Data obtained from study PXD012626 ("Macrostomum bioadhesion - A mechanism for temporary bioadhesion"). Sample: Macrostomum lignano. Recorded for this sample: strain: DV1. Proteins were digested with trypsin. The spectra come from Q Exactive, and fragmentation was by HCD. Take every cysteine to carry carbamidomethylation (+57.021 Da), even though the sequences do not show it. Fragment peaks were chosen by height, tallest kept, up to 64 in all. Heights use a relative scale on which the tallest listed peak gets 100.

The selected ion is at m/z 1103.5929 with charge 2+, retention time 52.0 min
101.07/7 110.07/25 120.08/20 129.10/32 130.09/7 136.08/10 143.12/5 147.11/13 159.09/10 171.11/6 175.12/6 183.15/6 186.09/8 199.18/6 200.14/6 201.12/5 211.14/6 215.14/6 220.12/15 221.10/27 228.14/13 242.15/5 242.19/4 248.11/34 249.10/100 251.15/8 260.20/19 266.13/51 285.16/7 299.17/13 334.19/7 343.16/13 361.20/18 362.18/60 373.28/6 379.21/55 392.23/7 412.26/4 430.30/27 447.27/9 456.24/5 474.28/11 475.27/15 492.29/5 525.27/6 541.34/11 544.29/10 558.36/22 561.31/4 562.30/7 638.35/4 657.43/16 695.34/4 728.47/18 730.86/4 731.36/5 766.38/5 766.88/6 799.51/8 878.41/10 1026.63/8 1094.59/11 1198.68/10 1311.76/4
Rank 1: QHLLSSNDLGDNLAAVQGLLK, probability 99%
Molecular formula: C95H160N28O32
Error: -1.9 ppm
Share of listed intensity explained: 82%
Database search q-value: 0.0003
Residues whose order the peaks leave open: Q1-H2, S5-D8, G10-D11, N12-L13
Fragment annotation:
101.07/7(a1) 110.07/25(immonium H) 120.08/20(?) 129.10/32(y1-H2O) 130.09/7(y1-NH3) 136.08/10(?) 143.12/5(int LG-CO) 147.11/13(y1) 159.09/10(?) 171.11/6(int LG) 175.12/6(?) 183.15/6(?) 186.09/8(int QG) 199.18/6(?) 200.14/6(int NL-CO) 201.12/5(int LS) 211.14/6(?) 215.14/6(?) 220.12/15(?) 221.10/27(?) 228.14/13(int NL) 242.15/5(int AAV) 242.19/4(y2-H2O) 248.11/34(b2-H2O) 249.10/100(b2-NH3) 251.15/8(int HL) 260.20/19(y2) 266.13/51(b2) 285.16/7(int VQG) 299.17/13(int NLA) 334.19/7(?) 343.16/13(int NDL) 361.20/18(b3-H2O) 362.18/60(b3-NH3) 373.28/6(y3) 379.21/55(b3) 392.23/7(?) 412.26/4(int QGLL) 430.30/27(y4) 447.27/9(?) 456.24/5(?) 474.28/11(b4-H2O) 475.27/15(b4-NH3) 492.29/5(b4) 525.27/6(?) 541.34/11(y5-NH3) 544.29/10(?) 558.36/22(y5) 561.31/4(b5-H2O) 562.30/7(b5-NH3) 638.35/4(?) 657.43/16(y6) 695.34/4(b13-H2O++) 728.47/18(y7) 730.86/4(b14-H2O++) 731.36/5(b14-NH3++) 766.38/5(b15-H2O++) 766.88/6(b15-NH3++) 799.51/8(y8) 878.41/10(b8-NH3) 1026.63/8(y10) 1094.59/11(precursor-H2O++) 1198.68/10(y12) 1311.76/4(y13)